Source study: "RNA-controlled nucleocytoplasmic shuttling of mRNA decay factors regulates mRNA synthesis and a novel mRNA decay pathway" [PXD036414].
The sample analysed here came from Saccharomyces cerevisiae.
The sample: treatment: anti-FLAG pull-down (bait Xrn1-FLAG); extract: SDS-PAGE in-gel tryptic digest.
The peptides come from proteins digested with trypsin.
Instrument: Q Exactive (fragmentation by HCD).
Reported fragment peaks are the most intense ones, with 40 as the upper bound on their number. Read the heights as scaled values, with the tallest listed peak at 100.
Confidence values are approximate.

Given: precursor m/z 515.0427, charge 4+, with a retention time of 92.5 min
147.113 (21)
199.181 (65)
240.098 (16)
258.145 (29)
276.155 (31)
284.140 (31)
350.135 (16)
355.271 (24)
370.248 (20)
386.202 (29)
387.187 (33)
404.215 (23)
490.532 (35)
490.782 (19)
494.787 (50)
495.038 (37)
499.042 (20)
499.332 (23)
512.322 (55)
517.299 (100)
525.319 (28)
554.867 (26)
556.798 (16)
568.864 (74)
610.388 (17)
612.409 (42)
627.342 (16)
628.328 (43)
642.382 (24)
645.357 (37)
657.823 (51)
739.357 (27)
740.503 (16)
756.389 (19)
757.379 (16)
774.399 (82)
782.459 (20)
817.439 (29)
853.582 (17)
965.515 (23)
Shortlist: {"KLIGSIKPWLM(ox)EQLQEK": "confident"}
Molecular formula: C94H157N23O26S; Theoretical neutral mass: 2056.1391 Da; Explained intensity: 61%; Bond coverage: 11 of 16; Observed mass: 2056.142 Da; Order not shown by the fragments: K1-I3, G4-I6, P8-W9
Identified fragments: {"y1 +K": 147.11, "y2 +E": 276.16, "y3 +Q": 404.22, "y4 +L": 517.30, "y5 +Q": 645.36, "y6 +E": 774.40, "b3 +KLI": 355.27, "b6 +GSI": 612.41, "b7 +K": 740.50, "b9++ +PW": 512.32, "b10++ +L": 568.86, "b11++ +M(ox)": 642.38, "y2-H2O": 258.15, "y3-H2O": 386.20, "y3-NH3": 387.19, "y5-H2O": 627.34, "y5-NH3": 628.33, "y6-H2O": 756.39, "y6-NH3": 757.38, "prec-CH4SO++++": 499.04, "internal-PW": 284.14, "internal-IKPW": 525.32}